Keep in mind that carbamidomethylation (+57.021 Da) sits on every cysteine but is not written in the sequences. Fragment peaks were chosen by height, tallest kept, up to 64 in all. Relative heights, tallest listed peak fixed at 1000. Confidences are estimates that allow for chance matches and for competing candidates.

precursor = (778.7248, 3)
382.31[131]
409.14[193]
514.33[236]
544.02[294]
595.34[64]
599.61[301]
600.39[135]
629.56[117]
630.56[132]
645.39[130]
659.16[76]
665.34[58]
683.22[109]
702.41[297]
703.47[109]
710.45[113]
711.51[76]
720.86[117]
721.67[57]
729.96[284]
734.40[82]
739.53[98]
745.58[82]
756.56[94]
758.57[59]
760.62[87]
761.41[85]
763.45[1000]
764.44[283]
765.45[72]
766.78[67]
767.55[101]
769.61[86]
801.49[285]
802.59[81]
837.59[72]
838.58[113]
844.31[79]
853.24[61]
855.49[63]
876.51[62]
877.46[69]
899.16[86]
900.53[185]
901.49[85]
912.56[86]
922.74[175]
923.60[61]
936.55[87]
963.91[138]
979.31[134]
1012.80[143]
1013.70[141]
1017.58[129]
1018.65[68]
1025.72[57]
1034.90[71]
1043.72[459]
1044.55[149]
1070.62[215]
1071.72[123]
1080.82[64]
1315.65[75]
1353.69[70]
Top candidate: TFELSRGPEGPTGELPAWPHR, 99%
Elemental formula: C105H156N30O31 | Error: -1.2 ppm | Backbone bonds with an ion: 11 of 20 | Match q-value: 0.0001 | Protein match: Uncharacterized protein (Tb04.3I12.420, Q583E6) | Species: Trypanosoma brucei | Order taken from the database: T1-F2, S5-R6, G7-E9, G10-G13, P16-A17, P19-H20
Fragment assignments:
mz,ion
409.14,y3
595.34,y4
763.45,y6
382.31,y6²⁺
876.51,y7
922.74,y17²⁺
979.31,y18²⁺
1043.72,y19²⁺
734.40,b6
1017.58,b9
665.34,b13²⁺
729.96,b14²⁺
963.91,b18²⁺
1080.82,b20²⁺
720.86,b14-H2O²⁺ or b20³⁺
764.44,y6 isotope
1018.65,b9 isotope

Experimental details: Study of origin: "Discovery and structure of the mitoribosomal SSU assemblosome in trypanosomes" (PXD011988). The material is from Trypanosoma brucei brucei TREU927. Experimental condition: strain: TREU927; material: affinity-purified mitoribosomal small subunit assembly intermediate. The protein sample was treated with trypsin for digestion. The mass spectrometer used for acquisition was LTQ Orbitrap Elite. Fragment tolerance: 0.5 m/z.